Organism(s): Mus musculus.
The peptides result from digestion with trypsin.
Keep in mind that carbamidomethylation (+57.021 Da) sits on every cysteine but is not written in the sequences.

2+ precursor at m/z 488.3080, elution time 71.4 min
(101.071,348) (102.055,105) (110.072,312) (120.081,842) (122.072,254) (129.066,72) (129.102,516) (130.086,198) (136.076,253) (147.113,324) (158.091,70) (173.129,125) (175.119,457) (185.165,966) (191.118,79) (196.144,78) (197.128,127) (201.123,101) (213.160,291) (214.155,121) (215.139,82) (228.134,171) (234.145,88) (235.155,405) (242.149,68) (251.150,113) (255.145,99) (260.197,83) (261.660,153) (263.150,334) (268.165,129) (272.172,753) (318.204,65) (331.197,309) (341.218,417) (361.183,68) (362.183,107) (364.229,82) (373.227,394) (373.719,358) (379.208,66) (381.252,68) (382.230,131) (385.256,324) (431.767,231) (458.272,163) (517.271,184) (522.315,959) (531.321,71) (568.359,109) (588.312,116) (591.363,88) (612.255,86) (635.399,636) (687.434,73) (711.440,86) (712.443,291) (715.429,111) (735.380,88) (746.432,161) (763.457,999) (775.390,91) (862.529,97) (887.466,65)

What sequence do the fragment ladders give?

Precursor at m/z 488.3080 and 2+, hence neutral mass 974.601 Da.

y ladder (C-terminus first), start = water + proton (19.018):
y1 175.119: +156.101 = R
y2 272.172: +97.053 = P
y3 385.256: +113.084 = L/I
y4 522.315: +137.059 = H
y5 635.399: +113.084 = L/I
y6 763.457: +128.058 = Q
y7 862.529: +99.072 = V
The whole peptide (MH+) lies 113.08 above the last y ion, matching L/I

b fragments, read from the N-terminus, starting with one proton (1.007):
b2 213.160: +212.153 = a gap that may be L/I + V (this step gives no order)
b3 341.218: +128.058 = Q
b5 591.363: +250.145 = a gap that may be H + L/I (this step gives no order)
Gap between the last b ion and the whole peptide (MH+, less water): 366.24 = a stretch of undetermined residues

The peptide LVQIHIPR is the match, with a theoretical mass of 974.603 Da. The ladders do not distinguish L from I.

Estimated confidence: very strong, 99%
Fragment annotation:
  101.071 immonium Q
  110.072 immonium H
  158.091 y1-NH3
  175.119 y1
  185.165 a2
  213.160 b2
  214.155 QI-CO internal
  228.134 VQ internal
  242.149 QI internal
  251.150 IH internal
  255.145 y2-NH3
  261.660 y4(2+)
  272.172 y2
  318.204 y5(2+)
  341.218 b3
  373.719 y6-NH3(2+)
  379.208 QIH internal
  382.230 y6(2+)
  385.256 y3
  431.767 y7(2+)
  522.315 y4
  591.363 b5
  635.399 y5
  746.432 y6-NH3
  763.457 y6
  862.529 y7